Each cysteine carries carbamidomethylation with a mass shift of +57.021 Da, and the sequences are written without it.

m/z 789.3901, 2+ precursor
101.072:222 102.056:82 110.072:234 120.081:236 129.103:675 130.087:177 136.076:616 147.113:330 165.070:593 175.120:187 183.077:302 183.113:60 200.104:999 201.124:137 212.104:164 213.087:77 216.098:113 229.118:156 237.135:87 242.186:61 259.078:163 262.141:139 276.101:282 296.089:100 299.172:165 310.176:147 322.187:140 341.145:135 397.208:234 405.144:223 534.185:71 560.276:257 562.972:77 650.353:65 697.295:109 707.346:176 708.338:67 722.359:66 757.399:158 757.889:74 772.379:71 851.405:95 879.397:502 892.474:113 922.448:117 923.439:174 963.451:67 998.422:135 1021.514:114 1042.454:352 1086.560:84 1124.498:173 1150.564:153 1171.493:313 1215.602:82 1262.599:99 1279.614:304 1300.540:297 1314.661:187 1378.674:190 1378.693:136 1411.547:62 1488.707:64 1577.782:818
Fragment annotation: 147.113: y1 +K, 262.141: y2 +D, 650.353: y5 +M[Oxidation]LK, 892.474: y7 +LE, 1021.514: y8 +E, 1150.564: y9 +E, 1279.614: y10 +E, 1378.674: y11 +V, 200.104: b2 +AQ, 299.172: b3 +V, 129.103: y1-H2O, 130.087: y1-NH3, 1086.560: y9-CH4SO, 1215.602: y10-CH4SO, 1262.599: y10-NH3, 1488.707: y12-H2O, 183.077: b2-NH3, 707.346: b12-H2O^2, 1577.782: p, 101.072: imm Q, 102.056: imm E
Candidates:
1) AQVEEELEM[Oxidation]LKDK | very strong, 99%
Elemental formula: C66H112N16O26S
Calculated mass: 1576.7654 Da
Mass error: +0.1 ppm
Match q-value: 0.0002
Observed mass: 1576.766 Da
Order not shown by the fragments: A1-Q2, L7-E8, M9-K11

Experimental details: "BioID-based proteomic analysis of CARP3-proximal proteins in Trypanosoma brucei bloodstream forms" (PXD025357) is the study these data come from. Organism(s): Trypanosoma brucei. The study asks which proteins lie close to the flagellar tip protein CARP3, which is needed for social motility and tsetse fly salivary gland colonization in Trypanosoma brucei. Conditions of this sample: material: cells; time: bloodstream form. Enzymatic digestion was performed using trypsin. MS instrument: Q Exactive. These are deconvoluted peaks, so an ion of higher charge, the precursor included, can appear at its 1+ m/z.